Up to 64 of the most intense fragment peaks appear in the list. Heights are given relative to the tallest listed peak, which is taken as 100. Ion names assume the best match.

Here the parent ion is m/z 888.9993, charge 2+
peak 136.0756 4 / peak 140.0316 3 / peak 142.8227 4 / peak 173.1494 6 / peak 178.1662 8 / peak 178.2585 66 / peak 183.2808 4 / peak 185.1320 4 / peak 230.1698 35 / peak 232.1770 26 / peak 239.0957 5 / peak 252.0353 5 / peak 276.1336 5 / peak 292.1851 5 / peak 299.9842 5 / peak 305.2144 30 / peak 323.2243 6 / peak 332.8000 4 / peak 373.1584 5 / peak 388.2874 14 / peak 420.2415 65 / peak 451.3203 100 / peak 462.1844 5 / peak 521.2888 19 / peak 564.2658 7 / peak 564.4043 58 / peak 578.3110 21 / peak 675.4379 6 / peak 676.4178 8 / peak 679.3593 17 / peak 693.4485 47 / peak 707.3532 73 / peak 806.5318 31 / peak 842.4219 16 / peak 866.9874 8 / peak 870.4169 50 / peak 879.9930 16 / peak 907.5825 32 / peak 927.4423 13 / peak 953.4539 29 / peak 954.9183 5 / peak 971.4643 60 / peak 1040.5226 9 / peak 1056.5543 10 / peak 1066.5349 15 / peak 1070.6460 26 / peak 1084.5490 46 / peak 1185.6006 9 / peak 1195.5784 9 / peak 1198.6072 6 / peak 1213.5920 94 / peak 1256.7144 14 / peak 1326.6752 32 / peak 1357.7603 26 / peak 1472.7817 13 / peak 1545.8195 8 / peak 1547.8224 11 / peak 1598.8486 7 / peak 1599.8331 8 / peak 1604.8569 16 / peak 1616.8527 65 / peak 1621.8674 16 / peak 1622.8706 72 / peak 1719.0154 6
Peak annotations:
Y immonium: 136.0756
cleaved tag: 305.2144
b1: 420.2415
y1: 451.3203
b2: 521.2888
y2: 564.4043
b3: 578.3110
y3-H2O: 675.4379
y3-NH3: 676.4178
a4: 679.3593
y3: 693.4485
b4: 707.3532
y4: 806.5318
a5: 842.4219
b5: 870.4169
p-H2O²⁺: 879.9930
y5: 907.5825
b6-H2O: 953.4539
b6: 971.4643
a7: 1056.5543
b7-H2O: 1066.5349
y6: 1070.6460
b7: 1084.5490
a8: 1185.6006
b8-H2O: 1195.5784
b8: 1213.5920
y8: 1256.7144
b9: 1326.6752
y9: 1357.7603
Top hit: (+304.21)-DTGEYTLELK(+304.21)
P(correct): 99%
Formula: C67[13C]14H131N13[15N]4O26
Mass error: +2.1 ppm
Matched intensity: 67%
Cleavages seen: 9 of 9
Source protein: Titin (Ttn, A2ASS6)
Location: 31594-31603
Measured neutral mass: 1775.984 Da
Order not shown by the fragments: none

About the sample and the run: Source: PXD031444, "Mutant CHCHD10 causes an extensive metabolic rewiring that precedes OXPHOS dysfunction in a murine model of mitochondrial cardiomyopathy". Organism of origin: Mus musculus. Sample details: material: heart. Proteins were digested with trypsin. Fragmentation by HCD; spectra measured on Orbitrap Fusion Lumos.